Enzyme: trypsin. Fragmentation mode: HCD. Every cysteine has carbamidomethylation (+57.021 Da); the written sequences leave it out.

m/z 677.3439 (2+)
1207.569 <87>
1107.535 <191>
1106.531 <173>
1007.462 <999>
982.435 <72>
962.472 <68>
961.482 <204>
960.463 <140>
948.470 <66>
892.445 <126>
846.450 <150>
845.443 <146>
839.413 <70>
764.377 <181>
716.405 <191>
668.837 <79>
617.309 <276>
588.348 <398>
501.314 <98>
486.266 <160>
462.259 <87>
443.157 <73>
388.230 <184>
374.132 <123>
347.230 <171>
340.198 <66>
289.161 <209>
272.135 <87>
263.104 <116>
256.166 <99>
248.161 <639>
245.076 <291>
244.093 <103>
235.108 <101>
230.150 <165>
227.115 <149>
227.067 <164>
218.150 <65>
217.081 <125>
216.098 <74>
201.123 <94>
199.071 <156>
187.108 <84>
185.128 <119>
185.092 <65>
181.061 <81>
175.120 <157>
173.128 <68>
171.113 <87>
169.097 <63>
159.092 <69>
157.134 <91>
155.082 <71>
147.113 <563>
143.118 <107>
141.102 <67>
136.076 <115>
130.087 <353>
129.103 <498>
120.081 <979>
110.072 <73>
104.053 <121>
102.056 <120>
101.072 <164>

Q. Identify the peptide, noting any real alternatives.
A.
#1 SRLEMFQDVTK	99%

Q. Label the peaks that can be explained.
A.
m/z 1007.462: b8
m/z 120.081: imm(F)
m/z 248.161: y2
m/z 147.113: y1
m/z 129.103: y1-H2O
m/z 130.087: y1-NH3
m/z 617.309: b5
m/z 1107.535: b9 isotope
m/z 764.377: b6
m/z 1106.531: b9
m/z 347.230: y3
m/z 230.150: y2-H2O
m/z 101.072: imm(Q)
m/z 486.266: b4
m/z 227.115: b2-NH3
m/z 892.445: b7
m/z 104.053: imm(M)
m/z 102.056: imm(E)
m/z 244.093: internal QD
m/z 201.123: internal VT
m/z 462.259: y4
m/z 1207.569: b10
m/z 668.837: prec-NH3 2+
m/z 216.098: internal QD-CO
m/z 173.128: internal VT-CO
m/z 340.198: b3-NH3